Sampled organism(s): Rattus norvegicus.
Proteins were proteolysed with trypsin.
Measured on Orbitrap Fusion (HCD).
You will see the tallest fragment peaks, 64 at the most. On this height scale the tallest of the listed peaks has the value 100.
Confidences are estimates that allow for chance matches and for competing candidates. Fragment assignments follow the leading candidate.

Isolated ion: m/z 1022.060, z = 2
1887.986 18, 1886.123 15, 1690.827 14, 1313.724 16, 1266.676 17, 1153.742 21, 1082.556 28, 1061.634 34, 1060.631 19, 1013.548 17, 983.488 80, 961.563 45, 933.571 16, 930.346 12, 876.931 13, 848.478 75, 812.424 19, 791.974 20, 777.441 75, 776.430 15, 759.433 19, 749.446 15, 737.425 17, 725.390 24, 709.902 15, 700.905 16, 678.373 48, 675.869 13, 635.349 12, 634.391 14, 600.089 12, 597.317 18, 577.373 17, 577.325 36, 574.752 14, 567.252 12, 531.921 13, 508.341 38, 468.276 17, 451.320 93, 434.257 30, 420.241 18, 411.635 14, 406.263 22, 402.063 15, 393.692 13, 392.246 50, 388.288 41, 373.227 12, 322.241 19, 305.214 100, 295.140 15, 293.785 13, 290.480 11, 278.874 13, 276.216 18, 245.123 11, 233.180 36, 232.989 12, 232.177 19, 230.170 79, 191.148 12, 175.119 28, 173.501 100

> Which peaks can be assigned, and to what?
305.214: cleaved tag, 392.246: b1, 451.320: y1, 508.341: y2, 577.325: b3, 678.373: b4, 725.390: y4, 749.446: a5, 759.433: b5-H2O, 777.441: b5, 812.424: y5, 848.478: b6, 933.571: a7, 961.563: b7, 983.488: y7, 1013.548: parent-NH3++, 1060.631: b8, 1082.556: y8, 1266.676: y10

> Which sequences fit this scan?
[TMTpro]-SGQTVALVGNSGC[Carbamidomethyl]GK[TMTpro]
Confidence in the match: 99%

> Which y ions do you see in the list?
y1, y2, y4, y5, y7, y8 and y10.